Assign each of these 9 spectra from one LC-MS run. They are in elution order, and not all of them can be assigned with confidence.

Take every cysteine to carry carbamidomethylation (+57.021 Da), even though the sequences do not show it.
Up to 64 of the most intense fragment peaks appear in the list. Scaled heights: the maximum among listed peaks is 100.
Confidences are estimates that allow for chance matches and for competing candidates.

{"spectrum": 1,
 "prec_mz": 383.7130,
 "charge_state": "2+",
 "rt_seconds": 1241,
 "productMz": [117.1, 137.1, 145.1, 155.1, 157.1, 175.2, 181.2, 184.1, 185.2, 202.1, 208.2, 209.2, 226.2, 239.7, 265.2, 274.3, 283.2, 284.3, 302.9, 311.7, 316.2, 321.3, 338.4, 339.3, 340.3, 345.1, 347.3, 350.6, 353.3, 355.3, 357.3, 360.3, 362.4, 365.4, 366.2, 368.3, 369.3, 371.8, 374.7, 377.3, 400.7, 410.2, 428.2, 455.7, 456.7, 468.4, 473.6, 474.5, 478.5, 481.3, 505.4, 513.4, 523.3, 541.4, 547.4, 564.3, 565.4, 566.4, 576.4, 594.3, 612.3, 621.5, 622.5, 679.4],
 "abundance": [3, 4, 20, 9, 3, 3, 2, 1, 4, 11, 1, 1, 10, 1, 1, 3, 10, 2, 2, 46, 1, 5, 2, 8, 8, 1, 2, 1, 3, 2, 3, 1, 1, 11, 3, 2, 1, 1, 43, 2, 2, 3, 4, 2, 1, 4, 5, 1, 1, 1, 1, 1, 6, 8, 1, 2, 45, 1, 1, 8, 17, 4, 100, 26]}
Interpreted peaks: {"y1 +K[+8.0142]": 155.1, "y2 +A": 226.2, "y3 +L": 339.3, "y4 +E": 468.4, "y5 +P": 565.4, "y5++": 283.2, "y6 +G": 622.5, "y6++": 311.7, "y7 +G": 679.4, "y7++": 340.3, "b2 +SG": 145.1, "b3 +G": 202.1, "b5 +PE": 428.2, "b6 +L": 541.4, "b7 +A": 612.3, "y1-H2O": 137.1, "y3-H2O": 321.3, "b5-H2O": 410.2, "b6-H2O": 523.3, "b7-H2O": 594.3, "a2": 117.1, "parent-H2O++": 374.7, "y5 13C": 566.4}
Putative peptide: SGGPELAK[+8.0142]
Match confidence: near certain
Other possibilities: none in contention
Calculated monoisotopic mass: 765.4112 Da

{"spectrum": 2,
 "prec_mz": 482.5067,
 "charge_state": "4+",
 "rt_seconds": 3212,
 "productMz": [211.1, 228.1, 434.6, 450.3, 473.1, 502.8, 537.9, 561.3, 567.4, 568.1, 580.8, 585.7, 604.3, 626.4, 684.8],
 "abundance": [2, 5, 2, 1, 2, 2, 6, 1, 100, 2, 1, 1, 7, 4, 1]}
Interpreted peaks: {"y5": 626.4, "y14+++": 567.4, "b2 +VQ": 228.1, "b11+++": 434.6}
Putative peptide: VQPPHYVDK[+8.0142]NDPFVQK[+8.0142]
Match confidence: likely
Other possibilities: none in contention

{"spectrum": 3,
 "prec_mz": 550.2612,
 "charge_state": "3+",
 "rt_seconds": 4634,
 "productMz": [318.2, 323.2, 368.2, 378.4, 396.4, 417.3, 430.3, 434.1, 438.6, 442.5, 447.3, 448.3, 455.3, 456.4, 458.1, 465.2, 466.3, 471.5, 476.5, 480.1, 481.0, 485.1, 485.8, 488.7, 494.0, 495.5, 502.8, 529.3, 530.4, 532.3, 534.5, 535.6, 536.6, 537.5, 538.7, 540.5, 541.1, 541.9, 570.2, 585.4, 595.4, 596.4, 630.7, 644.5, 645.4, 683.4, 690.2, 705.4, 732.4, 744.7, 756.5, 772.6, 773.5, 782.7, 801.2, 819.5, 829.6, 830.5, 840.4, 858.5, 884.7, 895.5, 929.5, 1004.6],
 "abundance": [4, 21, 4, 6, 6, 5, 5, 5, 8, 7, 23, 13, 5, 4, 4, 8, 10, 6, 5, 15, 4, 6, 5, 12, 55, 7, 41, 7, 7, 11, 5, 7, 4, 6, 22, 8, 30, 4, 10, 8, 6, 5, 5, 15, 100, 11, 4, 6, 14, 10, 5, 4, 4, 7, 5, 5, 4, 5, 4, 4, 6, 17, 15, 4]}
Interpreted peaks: {"y5": 645.4, "y5++": 323.2, "y7 +GQ": 830.5, "b6": 705.4, "b7 +N": 819.5, "b8++ +G": 438.6, "b9 +Q": 1004.6, "b9++": 502.8, "b9-H2O++": 494.0}
Putative peptide: FSHSVFNGQPDFMK[+8.0142]
Match confidence: toss-up
Other possibilities: none in contention

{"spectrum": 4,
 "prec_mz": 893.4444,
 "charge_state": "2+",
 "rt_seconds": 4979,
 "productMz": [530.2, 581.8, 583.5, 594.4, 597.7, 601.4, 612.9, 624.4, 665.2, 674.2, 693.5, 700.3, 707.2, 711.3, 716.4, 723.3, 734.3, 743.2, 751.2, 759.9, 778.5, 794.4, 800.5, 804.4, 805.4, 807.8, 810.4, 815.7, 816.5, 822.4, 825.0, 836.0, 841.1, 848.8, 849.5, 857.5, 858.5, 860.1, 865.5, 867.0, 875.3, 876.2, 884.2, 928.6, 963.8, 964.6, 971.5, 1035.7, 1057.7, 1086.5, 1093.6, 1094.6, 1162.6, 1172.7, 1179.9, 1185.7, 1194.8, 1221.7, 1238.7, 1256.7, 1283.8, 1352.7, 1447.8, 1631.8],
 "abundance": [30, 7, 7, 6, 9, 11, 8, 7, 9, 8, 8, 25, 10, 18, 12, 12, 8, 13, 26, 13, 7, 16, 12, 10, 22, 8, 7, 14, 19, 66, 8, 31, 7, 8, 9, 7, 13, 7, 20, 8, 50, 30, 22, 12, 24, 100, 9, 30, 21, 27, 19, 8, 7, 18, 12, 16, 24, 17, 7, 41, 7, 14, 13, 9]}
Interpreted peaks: {"y6": 624.4, "y7 +W": 810.4, "y9 +PG": 964.6, "y10 +A": 1035.7, "y11 +H": 1172.7, "y15++": 800.5, "y16++ +A": 836.0, "b7": 751.2, "b8 +A": 822.4, "b11 +PGW": 1162.6, "b11++": 581.8, "b14 +GLD": 1447.8, "b15++ +A": 759.9, "b16 +L": 1631.8, "b16++": 816.5, "y8-H2O": 849.5, "y12-NH3": 1283.8, "b7-NH3": 734.3, "b8-H2O": 804.4, "b8-NH3": 805.4, "a7": 723.3, "a8": 794.4}
Putative peptide: DANGQQHAPGWGLDALK[+8.0142]
Match confidence: near certain
Other possibilities: none in contention
Calculated monoisotopic mass: 1784.8685 Da

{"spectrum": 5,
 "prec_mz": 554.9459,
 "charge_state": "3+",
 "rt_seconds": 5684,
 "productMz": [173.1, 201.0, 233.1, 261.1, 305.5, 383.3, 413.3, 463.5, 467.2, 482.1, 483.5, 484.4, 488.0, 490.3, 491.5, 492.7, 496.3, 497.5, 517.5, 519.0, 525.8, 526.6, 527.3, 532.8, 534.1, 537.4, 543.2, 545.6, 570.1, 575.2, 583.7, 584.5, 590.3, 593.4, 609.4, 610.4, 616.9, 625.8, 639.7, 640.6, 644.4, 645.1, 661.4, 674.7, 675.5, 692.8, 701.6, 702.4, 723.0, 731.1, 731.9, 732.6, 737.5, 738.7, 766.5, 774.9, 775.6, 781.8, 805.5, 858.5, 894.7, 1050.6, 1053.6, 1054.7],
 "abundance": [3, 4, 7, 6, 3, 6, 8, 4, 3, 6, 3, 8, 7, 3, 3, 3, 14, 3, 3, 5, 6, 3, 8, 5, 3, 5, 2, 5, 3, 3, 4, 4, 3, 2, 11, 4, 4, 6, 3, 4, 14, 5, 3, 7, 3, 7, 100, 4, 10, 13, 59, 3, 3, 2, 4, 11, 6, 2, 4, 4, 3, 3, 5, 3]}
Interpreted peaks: {"y4": 413.3, "y15++": 731.9, "b2 +TV": 201.0, "y15-H2O++": 723.0, "b6-H2O": 661.4}
Putative peptide: TVPSFFGGSADLAGSNK[+8.0142]
Match confidence: likely
Other possibilities: none in contention

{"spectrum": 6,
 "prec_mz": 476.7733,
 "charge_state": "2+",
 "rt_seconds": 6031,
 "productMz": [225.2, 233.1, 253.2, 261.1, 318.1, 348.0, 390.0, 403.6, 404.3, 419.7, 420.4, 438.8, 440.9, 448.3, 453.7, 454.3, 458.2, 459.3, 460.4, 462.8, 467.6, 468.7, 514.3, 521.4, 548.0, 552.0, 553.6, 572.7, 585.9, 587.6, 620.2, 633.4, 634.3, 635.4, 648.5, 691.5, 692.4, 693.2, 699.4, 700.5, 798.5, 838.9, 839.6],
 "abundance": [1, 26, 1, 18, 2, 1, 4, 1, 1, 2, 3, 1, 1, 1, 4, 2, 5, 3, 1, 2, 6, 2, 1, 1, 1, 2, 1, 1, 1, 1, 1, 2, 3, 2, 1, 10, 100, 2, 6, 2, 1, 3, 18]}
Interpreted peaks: {"y6": 692.4, "y7 +F": 839.6, "y7++": 420.4, "b2 +IF": 261.1, "a2": 233.1}
Putative peptide: IFGYFGLK[+8.0142]
Match confidence: very likely
Other possibilities: none in contention
Calculated monoisotopic mass: 951.5309 Da

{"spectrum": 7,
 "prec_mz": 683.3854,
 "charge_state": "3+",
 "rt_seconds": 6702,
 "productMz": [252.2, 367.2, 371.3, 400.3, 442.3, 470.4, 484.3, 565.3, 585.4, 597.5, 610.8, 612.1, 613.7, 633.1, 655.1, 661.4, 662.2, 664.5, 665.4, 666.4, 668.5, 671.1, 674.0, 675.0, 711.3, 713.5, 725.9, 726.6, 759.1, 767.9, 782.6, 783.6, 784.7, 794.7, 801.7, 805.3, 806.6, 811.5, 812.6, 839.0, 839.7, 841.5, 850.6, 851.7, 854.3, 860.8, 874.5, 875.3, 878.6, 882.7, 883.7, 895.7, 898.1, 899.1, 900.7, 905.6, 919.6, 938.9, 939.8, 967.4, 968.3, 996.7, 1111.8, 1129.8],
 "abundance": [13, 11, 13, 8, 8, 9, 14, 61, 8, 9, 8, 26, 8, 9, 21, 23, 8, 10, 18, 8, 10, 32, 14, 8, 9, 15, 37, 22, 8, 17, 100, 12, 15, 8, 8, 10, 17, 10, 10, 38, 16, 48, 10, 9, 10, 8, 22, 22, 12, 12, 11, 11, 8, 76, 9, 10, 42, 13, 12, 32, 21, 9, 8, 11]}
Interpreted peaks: {"y2 +PK[+8.0142]": 252.2, "y3 +D": 367.2, "y5 +AF": 585.4, "y6 +Q": 713.5, "y7 +A": 784.7, "y10 +PFT": 1129.8, "y10++": 565.3, "b7": 806.6, "b8 +L": 919.6, "b11++ +PFT": 633.1, "b12++ +A": 668.5, "b14++ +QA": 767.9, "b15++ +F": 841.5, "b16++ +D": 899.1, "b14-H2O++": 759.1, "a4": 400.3}
Putative peptide: SLINK[+8.0142]EILPFTAQAFDPK[+8.0142]
Match confidence: very likely
Other possibilities: none in contention
Calculated monoisotopic mass: 2047.1325 Da

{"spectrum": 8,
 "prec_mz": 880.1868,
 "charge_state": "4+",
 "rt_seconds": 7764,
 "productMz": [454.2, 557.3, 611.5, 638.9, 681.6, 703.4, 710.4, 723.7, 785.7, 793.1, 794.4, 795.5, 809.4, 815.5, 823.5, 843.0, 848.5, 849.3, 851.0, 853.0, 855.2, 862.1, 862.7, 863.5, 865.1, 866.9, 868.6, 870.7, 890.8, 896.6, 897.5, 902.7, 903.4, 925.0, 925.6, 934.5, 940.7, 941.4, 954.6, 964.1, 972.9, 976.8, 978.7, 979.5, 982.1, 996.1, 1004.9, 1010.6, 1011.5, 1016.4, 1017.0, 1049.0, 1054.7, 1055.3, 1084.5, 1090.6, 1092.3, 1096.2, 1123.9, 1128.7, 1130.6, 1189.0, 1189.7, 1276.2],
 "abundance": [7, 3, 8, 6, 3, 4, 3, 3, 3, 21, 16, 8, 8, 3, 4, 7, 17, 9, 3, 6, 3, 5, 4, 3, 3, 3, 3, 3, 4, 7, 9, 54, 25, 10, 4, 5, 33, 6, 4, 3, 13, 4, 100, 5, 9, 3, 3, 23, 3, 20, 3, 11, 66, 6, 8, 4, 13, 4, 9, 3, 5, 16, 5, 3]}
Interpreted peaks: {"y5": 611.5, "y6 +V": 710.4, "y8 +DE": 954.6, "y9 +K[+8.0142]": 1090.6, "y13++": 809.4, "y15++ +SS": 896.6, "y16++ +G": 925.0, "y17++ +N": 982.1, "y18++ +G": 1010.6, "y19++ +F": 1084.5, "y21++ +PL": 1189.0, "y21+++": 793.1, "y22+++ +R[+10.0083]": 848.5, "y23+++ +Y": 902.7, "y24+++ +I": 940.7, "y25+++ +N": 978.7, "y26+++ +L": 1016.4, "y27+++ +D": 1054.7, "y28+++ +I": 1092.3, "b4-H2O": 454.2, "b7-H2O": 794.4, "b7-H2O 13C": 795.5}
Putative peptide: ENIDLNIYR[+10.0083]PLFGNGSSPDEWK[+8.0142]DEVPSIER[+10.0083]
Match confidence: near certain
Other possibilities: none in contention
Calculated monoisotopic mass: 3516.7156 Da

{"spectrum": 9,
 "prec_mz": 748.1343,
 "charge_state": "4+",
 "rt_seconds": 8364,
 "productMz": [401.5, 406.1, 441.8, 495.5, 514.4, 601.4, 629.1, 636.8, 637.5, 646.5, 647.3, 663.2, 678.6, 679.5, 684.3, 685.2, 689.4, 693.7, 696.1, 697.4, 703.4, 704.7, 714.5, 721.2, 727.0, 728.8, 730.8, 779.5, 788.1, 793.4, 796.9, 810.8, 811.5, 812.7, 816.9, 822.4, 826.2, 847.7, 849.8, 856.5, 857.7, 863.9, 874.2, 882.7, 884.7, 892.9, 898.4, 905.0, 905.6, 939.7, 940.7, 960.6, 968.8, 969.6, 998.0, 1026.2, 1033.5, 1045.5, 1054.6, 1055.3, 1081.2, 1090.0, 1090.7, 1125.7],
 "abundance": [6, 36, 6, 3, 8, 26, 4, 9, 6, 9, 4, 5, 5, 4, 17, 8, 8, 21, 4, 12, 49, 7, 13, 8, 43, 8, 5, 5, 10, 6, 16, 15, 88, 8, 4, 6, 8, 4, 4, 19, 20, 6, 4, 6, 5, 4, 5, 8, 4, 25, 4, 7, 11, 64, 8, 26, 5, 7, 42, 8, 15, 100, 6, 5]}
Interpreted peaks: {"y3 +SER[+10.0083]": 401.5, "y4 +L": 514.4, "y5 +S": 601.4, "y6 +L": 714.5, "y7 +P": 811.5, "y8 +A": 882.7, "y9 +G": 939.7, "b13++": 796.9, "b16++ +TDE": 969.6, "b17++ +L": 1026.2, "b18++ +G": 1054.6, "b19++ +A": 1090.0, "y6-NH3": 697.4, "b5-H2O": 684.3, "b13-H2O++": 788.1, "b19-H2O++": 1081.2, "b15++ or y17++": 905.0, "b5-H2O 13C": 685.2, "y7 13C": 812.7, "y9 13C": 940.7}
Putative peptide: EYENR[+10.0083]K[+8.0142]DDIVQAITDELGAPLSLSER[+10.0083]
Match confidence: near certain
Other possibilities: none in contention
Calculated monoisotopic mass: 2988.5034 Da

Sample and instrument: Species: Staphylococcus aureus subsp. aureus str. Newman. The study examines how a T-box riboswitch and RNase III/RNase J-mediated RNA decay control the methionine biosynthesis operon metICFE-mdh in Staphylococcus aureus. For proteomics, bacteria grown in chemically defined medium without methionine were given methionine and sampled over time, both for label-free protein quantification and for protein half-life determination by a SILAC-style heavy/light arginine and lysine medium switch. Protease for the digest: trypsin. Fragmentation mode: CID. Low-resolution MS/MS; allow 0.5 m/z on fragment masses.